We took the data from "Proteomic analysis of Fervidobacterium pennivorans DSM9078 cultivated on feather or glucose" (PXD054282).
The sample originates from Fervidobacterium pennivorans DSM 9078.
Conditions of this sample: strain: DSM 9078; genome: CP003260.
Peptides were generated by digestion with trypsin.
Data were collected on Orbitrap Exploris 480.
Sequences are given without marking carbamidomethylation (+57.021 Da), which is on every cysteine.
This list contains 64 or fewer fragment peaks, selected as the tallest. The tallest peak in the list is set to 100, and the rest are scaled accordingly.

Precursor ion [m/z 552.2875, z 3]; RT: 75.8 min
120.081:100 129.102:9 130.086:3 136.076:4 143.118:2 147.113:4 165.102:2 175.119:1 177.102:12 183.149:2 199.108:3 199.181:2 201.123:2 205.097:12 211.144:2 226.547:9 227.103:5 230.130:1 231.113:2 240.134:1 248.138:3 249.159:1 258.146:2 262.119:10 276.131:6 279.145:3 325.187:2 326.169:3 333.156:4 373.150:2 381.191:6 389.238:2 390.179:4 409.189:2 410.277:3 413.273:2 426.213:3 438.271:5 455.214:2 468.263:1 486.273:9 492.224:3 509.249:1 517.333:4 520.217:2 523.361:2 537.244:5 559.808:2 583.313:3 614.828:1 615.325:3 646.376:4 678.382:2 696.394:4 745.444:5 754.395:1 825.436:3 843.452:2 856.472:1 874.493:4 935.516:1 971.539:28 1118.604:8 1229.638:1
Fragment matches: 147.11 -> y1 | 389.24 -> y3 | 517.33 -> y4 | 646.38 -> y5 | 745.44 -> y6 | 874.49 -> y7 | 971.54 -> y8 | 486.27 -> y8++ | 1118.60 -> y9 | 559.81 -> y9++ | 754.40 -> y13++ | 205.10 -> b2 | 262.12 -> b3 | 409.19 -> b4 | 537.24 -> b5 | 129.10 -> y1-H2O | 130.09 -> y1-NH3 | 258.15 -> y2-H2O | 856.47 -> y7-H2O | 1229.64 -> y10-NH3 | 614.83 -> y10-H2O++ | 615.33 -> y10-NH3++ | 520.22 -> b5-NH3 | 177.10 -> a2 | 381.19 -> a4 | 509.25 -> a5 | 199.11 -> internal-PE-CO | 227.10 -> internal-PE | 326.17 -> internal-PEV | 333.16 -> internal-GFQ | 390.18 -> internal-GGFQ | 455.21 -> internal-PEVE | 696.39 -> internal-PEVEKL | 120.08 -> imm F
Suggested sequence: FGGFQFPEVEKLEK
Confidence: 99%
Other possibilities: none
Elemental formula: C79H115N17O22 | Error: +0.2 ppm | Matched intensity: 77% | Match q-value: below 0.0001 | Organism: Fervidobacterium pennivorans